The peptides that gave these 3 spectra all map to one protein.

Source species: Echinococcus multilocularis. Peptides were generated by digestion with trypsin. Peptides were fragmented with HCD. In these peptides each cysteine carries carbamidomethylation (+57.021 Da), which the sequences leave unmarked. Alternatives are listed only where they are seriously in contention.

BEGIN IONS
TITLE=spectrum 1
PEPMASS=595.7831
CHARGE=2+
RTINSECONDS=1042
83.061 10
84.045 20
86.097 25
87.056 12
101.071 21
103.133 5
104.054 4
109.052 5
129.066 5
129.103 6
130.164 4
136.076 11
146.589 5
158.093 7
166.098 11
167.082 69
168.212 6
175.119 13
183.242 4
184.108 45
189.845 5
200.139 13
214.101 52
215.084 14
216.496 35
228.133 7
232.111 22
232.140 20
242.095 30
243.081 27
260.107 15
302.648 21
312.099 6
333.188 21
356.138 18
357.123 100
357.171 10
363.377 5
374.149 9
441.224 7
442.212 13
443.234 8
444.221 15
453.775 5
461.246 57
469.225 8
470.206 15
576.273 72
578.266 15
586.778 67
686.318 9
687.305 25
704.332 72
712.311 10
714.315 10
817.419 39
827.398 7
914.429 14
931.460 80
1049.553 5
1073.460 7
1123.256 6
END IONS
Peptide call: QMNLQDQTGR (0.99)
Ions assigned: immonium Q-NH3 84.045, immonium L/I 86.097, immonium N 87.056, a1 101.071, immonium M 104.054, y1-NH3 158.093, y1 175.119, NL-CO internal 200.139, NL internal 228.133, a2 232.111, y2 232.140, b2-H2O 242.095, b2-NH3 243.081, b2 260.107, y3 333.188, b3-H2O 356.138, b3-NH3 357.123, b3 374.149, y4-H2O 443.234, y4-NH3 444.221, y4 461.246, b4-H2O 469.225, b4-NH3 470.206, y5 576.273, p-H2O^2+ 586.778, y6-H2O 686.318, y6-NH3 687.305, y6 704.332, b6-H2O 712.311, y7 817.419, y8-NH3 914.429, y8 931.460

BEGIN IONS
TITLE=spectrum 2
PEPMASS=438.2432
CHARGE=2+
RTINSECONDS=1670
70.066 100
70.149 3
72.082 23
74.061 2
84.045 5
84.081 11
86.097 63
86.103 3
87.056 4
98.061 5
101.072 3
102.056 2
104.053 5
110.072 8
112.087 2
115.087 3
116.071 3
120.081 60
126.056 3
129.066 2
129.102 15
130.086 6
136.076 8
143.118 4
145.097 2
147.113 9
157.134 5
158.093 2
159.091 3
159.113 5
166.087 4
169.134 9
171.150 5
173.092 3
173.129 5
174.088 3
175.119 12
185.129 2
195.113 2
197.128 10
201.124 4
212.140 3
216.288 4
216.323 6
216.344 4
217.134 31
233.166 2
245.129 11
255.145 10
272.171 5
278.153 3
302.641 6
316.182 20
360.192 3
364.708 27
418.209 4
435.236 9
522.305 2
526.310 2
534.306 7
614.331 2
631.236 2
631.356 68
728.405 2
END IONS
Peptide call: FPPVYPR (0.99)
Ions assigned: immonium P 70.066, immonium V 72.082, immonium R-NH3 112.087, immonium F 120.081, immonium Y 136.076, y1-NH3 158.093, PV-CO internal 169.134, y1 175.119, PP internal 195.113, PV internal 197.128, a2 217.134, b2 245.129, y2-NH3 255.145, y2 272.171, y5^2+ 316.182, PVY internal 360.192, y6^2+ 364.708, y3-NH3 418.209, y3 435.236, y4 534.306, y5-NH3 614.331, y5 631.356, y6 728.405

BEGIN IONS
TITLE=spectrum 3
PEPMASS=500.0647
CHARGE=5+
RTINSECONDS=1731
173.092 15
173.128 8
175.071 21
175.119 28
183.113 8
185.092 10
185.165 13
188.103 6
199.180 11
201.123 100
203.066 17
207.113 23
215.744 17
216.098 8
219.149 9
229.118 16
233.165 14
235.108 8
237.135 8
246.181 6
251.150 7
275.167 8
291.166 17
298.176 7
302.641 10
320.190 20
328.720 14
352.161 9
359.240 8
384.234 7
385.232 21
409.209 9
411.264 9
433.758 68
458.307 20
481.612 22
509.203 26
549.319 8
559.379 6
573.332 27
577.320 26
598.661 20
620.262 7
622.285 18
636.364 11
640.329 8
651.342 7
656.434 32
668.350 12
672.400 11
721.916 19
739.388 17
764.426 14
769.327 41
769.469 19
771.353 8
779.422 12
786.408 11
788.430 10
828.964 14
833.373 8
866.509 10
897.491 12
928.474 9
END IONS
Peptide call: SDNTTAIHVDVRPSHPPVDVAIR (0.99)
Ions assigned: a2 175.071, y1 175.119, b2 203.066, HVD internal 352.161, y3 359.240, y7^2+ 385.232, PPVD internal 409.209, y8^2+ 433.758, y4 458.307, y13^3+ 481.612, y5 573.332, y16^3+ 598.661, y17^3+ 636.364, y6 672.400, y13^2+ 721.916, y14^2+ 779.422, y15^2+ 828.964, y8 866.509, y16^2+ 897.491

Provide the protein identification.
Dynein light chain type 1 2 (EmuJ_000967000, A0A068YI72).

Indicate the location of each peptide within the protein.
SDNTTAIHVDVRPSHPPVDVAIR (75-97), QMNLQDQTGR (200-209), FPPVYPR (343-349).

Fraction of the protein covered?
Coverage by residue: 40 of 613 (7%).